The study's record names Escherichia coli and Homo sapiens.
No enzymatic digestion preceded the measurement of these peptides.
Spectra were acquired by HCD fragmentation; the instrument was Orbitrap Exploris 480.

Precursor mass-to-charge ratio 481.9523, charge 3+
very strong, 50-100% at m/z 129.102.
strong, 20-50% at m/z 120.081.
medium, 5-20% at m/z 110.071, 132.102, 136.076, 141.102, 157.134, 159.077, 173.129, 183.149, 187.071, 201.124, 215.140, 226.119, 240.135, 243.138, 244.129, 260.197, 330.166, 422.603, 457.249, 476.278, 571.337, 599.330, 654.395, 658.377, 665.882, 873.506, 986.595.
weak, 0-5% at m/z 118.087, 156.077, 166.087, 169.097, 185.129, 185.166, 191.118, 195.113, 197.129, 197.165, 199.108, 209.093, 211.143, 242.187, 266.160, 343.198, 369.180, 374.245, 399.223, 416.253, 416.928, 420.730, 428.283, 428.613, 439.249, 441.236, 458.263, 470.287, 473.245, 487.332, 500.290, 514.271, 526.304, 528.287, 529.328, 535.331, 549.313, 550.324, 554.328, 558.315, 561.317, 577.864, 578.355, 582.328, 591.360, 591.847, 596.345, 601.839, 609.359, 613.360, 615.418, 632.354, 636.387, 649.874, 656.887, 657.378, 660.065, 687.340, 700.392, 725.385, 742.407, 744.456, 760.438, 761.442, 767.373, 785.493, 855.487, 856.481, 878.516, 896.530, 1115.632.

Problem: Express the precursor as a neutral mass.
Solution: 1442.835 Da, where the mass equals 3 times (m/z − 1.00728).

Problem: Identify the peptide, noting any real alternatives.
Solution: KSLEIEEKINKI
Match confidence: 0.99

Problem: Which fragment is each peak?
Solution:
132.102,y1
199.108,b2-NH3
242.187,y2-H2O
260.197,y2
374.245,y3
441.236,b4-NH3
458.263,b4
476.278,precursor-NH3+++
487.332,y4
549.313,y9-H2O++
554.328,b5-NH3
558.315,y9++
571.337,b5
615.418,y5
649.874,y11-NH3++
656.887,b11++
658.377,y11++
700.392,b6
744.456,y6
855.487,y7-H2O
856.481,y7-NH3
873.506,y7
986.595,y8
1115.632,y9

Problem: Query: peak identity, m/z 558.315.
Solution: For m/z 558.315, the assignment is y9++: the last 9 residues (EIEEKINKI), charge 2+.